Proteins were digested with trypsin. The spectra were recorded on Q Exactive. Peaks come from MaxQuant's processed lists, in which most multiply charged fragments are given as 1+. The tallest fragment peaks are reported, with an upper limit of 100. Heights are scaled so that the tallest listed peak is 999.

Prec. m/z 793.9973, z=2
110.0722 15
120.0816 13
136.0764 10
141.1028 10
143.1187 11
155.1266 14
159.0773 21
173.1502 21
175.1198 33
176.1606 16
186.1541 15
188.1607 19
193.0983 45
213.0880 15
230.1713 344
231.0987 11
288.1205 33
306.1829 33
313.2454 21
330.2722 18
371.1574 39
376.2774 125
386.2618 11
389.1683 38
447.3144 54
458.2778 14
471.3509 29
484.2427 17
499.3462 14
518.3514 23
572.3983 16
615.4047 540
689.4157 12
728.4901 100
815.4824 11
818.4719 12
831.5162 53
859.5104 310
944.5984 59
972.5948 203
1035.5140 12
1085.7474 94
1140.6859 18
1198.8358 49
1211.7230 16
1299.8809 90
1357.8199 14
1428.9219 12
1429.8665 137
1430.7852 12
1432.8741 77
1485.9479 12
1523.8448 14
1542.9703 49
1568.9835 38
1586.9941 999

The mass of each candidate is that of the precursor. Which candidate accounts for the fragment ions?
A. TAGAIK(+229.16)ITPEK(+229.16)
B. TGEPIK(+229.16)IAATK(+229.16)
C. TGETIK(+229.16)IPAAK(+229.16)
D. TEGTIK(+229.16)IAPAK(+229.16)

The answer is TGETIK(+229.16)IPAAK(+229.16), option C. The counts of b and y ions that match are 3 for A, 7 for B, 17 for C and 15 for D.

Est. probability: 0.99
Annotated peaks: 159.0773 = b2 | 213.0880 = internal ET-H2O | 230.1713 = whole tag | 231.0987 = internal ET | 288.1205 = b3 | 371.1574 = b4-H2O | 376.2774 = y1 | 389.1683 = b4 | 447.3144 = y2 | 471.3509 = internal IK(+229.16) | 484.2427 = b5-H2O | 518.3514 = y3 | 572.3983 = internal TIK(+229.16) | 615.4047 = y4 | 728.4901 = y5 | 831.5162 = a6 | 859.5104 = b6 | 944.5984 = a7 | 972.5948 = b7 | 1085.7474 = y6 | 1140.6859 = b9 | 1198.8358 = y7 | 1211.7230 = b10 | 1299.8809 = y8 | 1428.9219 = y9 | 1485.9479 = y10 | 1586.9941 = precursor